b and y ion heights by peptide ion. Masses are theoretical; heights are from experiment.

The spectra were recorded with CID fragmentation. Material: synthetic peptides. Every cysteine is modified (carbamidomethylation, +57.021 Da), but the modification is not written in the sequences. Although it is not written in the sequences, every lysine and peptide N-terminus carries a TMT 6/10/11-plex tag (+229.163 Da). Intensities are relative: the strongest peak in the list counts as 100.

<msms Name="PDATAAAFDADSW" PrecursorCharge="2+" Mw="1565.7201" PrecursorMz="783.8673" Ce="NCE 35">
<ms2>
<p mz="292.129" intensity="14" annotation="y2"/>
<p mz="407.156" intensity="6" annotation="y3"/>
<p mz="442.250" intensity="6" annotation="b2"/>
<p mz="478.193" intensity="6" annotation="y4"/>
<p mz="513.287" intensity="9" annotation="b3"/>
<p mz="593.220" intensity="46" annotation="y5"/>
<p mz="614.335" intensity="17" annotation="b4"/>
<p mz="685.372" intensity="37" annotation="b5"/>
<p mz="740.289" intensity="54" annotation="y6"/>
<p mz="756.409" intensity="83" annotation="b6"/>
<p mz="811.326" intensity="29" annotation="y7"/>
<p mz="827.446" intensity="97" annotation="b7"/>
<p mz="882.363" intensity="26" annotation="y8"/>
<p mz="953.400" intensity="9" annotation="y9"/>
<p mz="974.514" intensity="100" annotation="b8"/>
<p mz="1054.448" intensity="6" annotation="y10"/>
<p mz="1089.541" intensity="23" annotation="b9"/>
<p mz="1160.578" intensity="23" annotation="b10"/>
<p mz="1275.605" intensity="26" annotation="b11"/>
<p mz="1362.637" intensity="9" annotation="b12"/>
</ms2>
</msms>

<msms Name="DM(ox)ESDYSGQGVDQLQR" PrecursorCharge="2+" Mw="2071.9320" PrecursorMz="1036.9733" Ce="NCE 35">
<ms2>
<p mz="345.197" intensity="16" annotation="b1"/>
<p mz="416.262" intensity="2" annotation="y3"/>
<p mz="492.233" intensity="3" annotation="b2"/>
<p mz="544.320" intensity="99" annotation="y4"/>
<p mz="621.275" intensity="13" annotation="b3"/>
<p mz="625.810" intensity="5" annotation="y11^2"/>
<p mz="659.347" intensity="14" annotation="y5"/>
<p mz="683.323" intensity="5" annotation="y12^2"/>
<p mz="708.307" intensity="5" annotation="b4"/>
<p mz="726.839" intensity="3" annotation="y13^2"/>
<p mz="758.416" intensity="12" annotation="y6"/>
<p mz="791.361" intensity="2" annotation="y14^2"/>
<p mz="815.437" intensity="24" annotation="y7"/>
<p mz="823.334" intensity="66" annotation="b5"/>
<p mz="864.878" intensity="7" annotation="y15^2"/>
<p mz="943.496" intensity="7" annotation="y8"/>
<p mz="986.397" intensity="44" annotation="b6"/>
<p mz="1000.517" intensity="34" annotation="y9"/>
<p mz="1073.429" intensity="11" annotation="b7"/>
<p mz="1087.549" intensity="21" annotation="y10"/>
<p mz="1130.451" intensity="3" annotation="b8"/>
<p mz="1250.612" intensity="100" annotation="y11"/>
<p mz="1258.510" intensity="14" annotation="b9"/>
<p mz="1365.639" intensity="12" annotation="y12"/>
<p mz="1414.599" intensity="9" annotation="b11"/>
<p mz="1452.671" intensity="21" annotation="y13"/>
<p mz="1529.626" intensity="44" annotation="b12"/>
<p mz="1581.714" intensity="7" annotation="y14"/>
<p mz="1657.685" intensity="1" annotation="b13"/>
<p mz="1728.749" intensity="16" annotation="y15"/>
<p mz="1898.828" intensity="9" annotation="b15"/>
</ms2>
</msms>

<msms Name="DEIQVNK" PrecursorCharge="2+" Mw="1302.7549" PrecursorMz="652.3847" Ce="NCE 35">
<ms2>
<p mz="345.197" intensity="74" annotation="b1"/>
<p mz="359.226" intensity="2" annotation="y4^2"/>
<p mz="376.276" intensity="53" annotation="y1"/>
<p mz="474.240" intensity="100" annotation="b2"/>
<p mz="480.290" intensity="1" annotation="y6^2"/>
<p mz="490.319" intensity="67" annotation="y2"/>
<p mz="587.324" intensity="65" annotation="b3"/>
<p mz="589.387" intensity="56" annotation="y3"/>
<p mz="715.382" intensity="67" annotation="b4"/>
<p mz="717.446" intensity="69" annotation="y4"/>
<p mz="814.451" intensity="44" annotation="b5"/>
<p mz="830.530" intensity="60" annotation="y5"/>
<p mz="928.494" intensity="33" annotation="b6"/>
<p mz="959.572" intensity="49" annotation="y6"/>
</ms2>
</msms>

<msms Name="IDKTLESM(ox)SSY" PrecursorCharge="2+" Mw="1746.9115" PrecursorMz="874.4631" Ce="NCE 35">
<ms2>
<p mz="343.254" intensity="9" annotation="b1"/>
<p mz="356.145" intensity="1" annotation="y3"/>
<p mz="458.281" intensity="79" annotation="b2"/>
<p mz="503.181" intensity="2" annotation="y4"/>
<p mz="515.339" intensity="22" annotation="b5^2"/>
<p mz="579.860" intensity="100" annotation="b6^2"/>
<p mz="590.213" intensity="4" annotation="y5"/>
<p mz="623.376" intensity="51" annotation="b7^2"/>
<p mz="696.894" intensity="30" annotation="b8^2"/>
<p mz="719.255" intensity="3" annotation="y6"/>
<p mz="740.410" intensity="28" annotation="b9^2"/>
<p mz="783.926" intensity="42" annotation="b10^2"/>
<p mz="815.539" intensity="11" annotation="b3"/>
<p mz="832.339" intensity="2" annotation="y7"/>
<p mz="916.587" intensity="8" annotation="b4"/>
<p mz="933.387" intensity="2" annotation="y8"/>
<p mz="1029.671" intensity="18" annotation="b5"/>
<p mz="1158.714" intensity="35" annotation="b6"/>
<p mz="1245.745" intensity="7" annotation="b7"/>
<p mz="1290.645" intensity="38" annotation="y9"/>
<p mz="1392.781" intensity="2" annotation="b8"/>
<p mz="1405.672" intensity="9" annotation="y10"/>
</ms2>
</msms>